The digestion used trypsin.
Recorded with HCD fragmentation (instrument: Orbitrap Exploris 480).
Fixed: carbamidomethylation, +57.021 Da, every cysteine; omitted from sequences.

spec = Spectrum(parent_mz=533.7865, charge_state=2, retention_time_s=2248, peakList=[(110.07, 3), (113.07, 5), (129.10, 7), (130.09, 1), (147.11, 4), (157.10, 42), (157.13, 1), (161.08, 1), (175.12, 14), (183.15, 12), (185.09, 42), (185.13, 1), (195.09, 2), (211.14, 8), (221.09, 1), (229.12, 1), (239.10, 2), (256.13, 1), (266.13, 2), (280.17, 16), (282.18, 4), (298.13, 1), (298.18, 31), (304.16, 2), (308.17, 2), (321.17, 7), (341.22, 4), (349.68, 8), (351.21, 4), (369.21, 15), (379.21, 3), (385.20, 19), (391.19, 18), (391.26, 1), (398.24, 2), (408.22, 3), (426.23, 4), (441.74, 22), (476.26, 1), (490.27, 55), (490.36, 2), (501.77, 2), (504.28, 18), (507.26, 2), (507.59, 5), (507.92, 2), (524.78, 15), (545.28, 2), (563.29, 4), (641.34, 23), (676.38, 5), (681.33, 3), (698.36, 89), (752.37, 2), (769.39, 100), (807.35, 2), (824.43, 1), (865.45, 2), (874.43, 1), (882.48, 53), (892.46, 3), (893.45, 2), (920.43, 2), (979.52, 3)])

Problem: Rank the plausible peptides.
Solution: SPLAGHISER
How sure: 99%
Runners-up: nothing close

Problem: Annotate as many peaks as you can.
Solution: {"175.12": "y(1)", "304.16": "y(2)", "391.19": "y(3)", "504.28": "y(4)", "641.34": "y(5)", "321.17": "y(5)++", "698.36": "y(6)", "349.68": "y(6)++", "769.39": "y(7)", "385.20": "y(7)++", "882.48": "y(8)", "441.74": "y(8)++", "490.27": "y(9)++", "185.09": "b(2)", "298.18": "b(3)", "369.21": "b(4)", "426.23": "b(5)", "563.29": "b(6)", "676.38": "b(7)", "892.46": "b(9)", "681.33": "y(6)-NH3", "752.37": "y(7)-NH3", "865.45": "y(8)-NH3", "280.17": "b(3)-H2O", "351.21": "b(4)-H2O", "408.22": "b(5)-H2O", "545.28": "b(6)-H2O", "874.43": "b(9)-H2O", "157.10": "a(2)", "341.22": "a(4)", "398.24": "a(5)", "524.78": "precursor-H2O++", "157.13": "internal LA-CO", "183.15": "internal PL-CO", "185.13": "internal LA", "195.09": "internal GH", "211.14": "internal PL", "266.13": "internal AGH", "282.18": "internal PLA", "308.17": "internal GHI", "379.21": "internal LAGH", "476.26": "internal PLAGH", "110.07": "H immonium"}